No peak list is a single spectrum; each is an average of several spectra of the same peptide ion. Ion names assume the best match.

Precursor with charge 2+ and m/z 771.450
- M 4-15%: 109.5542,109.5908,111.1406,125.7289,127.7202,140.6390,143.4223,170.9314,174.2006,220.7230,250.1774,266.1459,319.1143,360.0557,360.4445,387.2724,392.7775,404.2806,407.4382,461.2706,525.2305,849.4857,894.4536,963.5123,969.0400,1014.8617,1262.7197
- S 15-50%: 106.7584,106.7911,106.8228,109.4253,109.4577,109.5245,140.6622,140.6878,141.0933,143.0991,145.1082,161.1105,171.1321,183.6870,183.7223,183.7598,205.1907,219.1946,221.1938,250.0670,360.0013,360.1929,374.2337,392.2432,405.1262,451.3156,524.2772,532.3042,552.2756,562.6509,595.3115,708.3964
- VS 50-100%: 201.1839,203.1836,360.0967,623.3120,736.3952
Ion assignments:
451.3156  y1+
392.2432  b1+
552.2756  b2+
623.3120  b3+
736.3952  b4+
849.4857  b5+
963.5123  b6+
524.2772  a2+
595.3115  a3+
708.3964  a4+
Possible identities: {"(itraq8)-SC(cam)ALINQK(itraq8)": "high"}
Theoretical neutral mass: 1540.8857 Da

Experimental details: Species sampled: Arabidopsis thaliana. For these spectra the fragmentation method was HCD.